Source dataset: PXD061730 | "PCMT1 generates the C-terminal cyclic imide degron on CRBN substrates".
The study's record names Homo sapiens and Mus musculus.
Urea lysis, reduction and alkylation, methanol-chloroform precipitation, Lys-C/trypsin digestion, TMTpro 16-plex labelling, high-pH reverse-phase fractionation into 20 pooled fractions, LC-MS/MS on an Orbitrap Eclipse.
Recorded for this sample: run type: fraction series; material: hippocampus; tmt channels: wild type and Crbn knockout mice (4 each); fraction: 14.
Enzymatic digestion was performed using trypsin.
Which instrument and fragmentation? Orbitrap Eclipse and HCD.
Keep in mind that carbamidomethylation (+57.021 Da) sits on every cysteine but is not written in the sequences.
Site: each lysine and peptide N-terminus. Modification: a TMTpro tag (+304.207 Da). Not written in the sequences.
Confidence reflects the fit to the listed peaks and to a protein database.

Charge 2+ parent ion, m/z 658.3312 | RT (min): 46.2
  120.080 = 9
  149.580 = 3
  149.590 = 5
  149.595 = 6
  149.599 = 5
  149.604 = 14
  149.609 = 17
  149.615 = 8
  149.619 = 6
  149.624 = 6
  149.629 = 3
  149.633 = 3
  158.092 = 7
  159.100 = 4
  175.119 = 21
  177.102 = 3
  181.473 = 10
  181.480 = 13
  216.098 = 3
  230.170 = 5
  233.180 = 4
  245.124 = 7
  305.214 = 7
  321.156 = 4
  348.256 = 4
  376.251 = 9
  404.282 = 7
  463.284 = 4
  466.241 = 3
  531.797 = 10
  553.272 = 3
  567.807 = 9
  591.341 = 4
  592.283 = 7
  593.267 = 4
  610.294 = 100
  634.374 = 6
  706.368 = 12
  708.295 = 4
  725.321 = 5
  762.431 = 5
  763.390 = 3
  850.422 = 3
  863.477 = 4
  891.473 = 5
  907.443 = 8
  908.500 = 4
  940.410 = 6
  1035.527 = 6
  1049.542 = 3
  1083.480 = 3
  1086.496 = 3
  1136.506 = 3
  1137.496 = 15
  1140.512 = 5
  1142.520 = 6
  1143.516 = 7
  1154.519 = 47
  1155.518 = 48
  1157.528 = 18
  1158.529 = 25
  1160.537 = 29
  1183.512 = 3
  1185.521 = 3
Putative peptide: ASQDGSGFSR (near certain)
Modifications: only the fixed ones
Share of listed intensity explained: 37%
Cleavages seen: 8 of 9
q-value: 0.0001
Ions assigned: y1+ (175.119), y4+ (466.241), y5+ (553.272), y6+ (610.294), y7+ (725.321), y9+ (940.410), b1+ (376.251), b2+ (463.284), b3+ (591.341), b4+ (706.368), b5+ (763.390), b6+ (850.422), b7+ (907.443), y1-NH3+ (158.092), y2-NH3+ (245.124), y6-H2O+ (592.283), y6-NH3+ (593.267), y7-NH3+ (708.295), a1+ (348.256), immonium F (120.080), tag ion (305.214)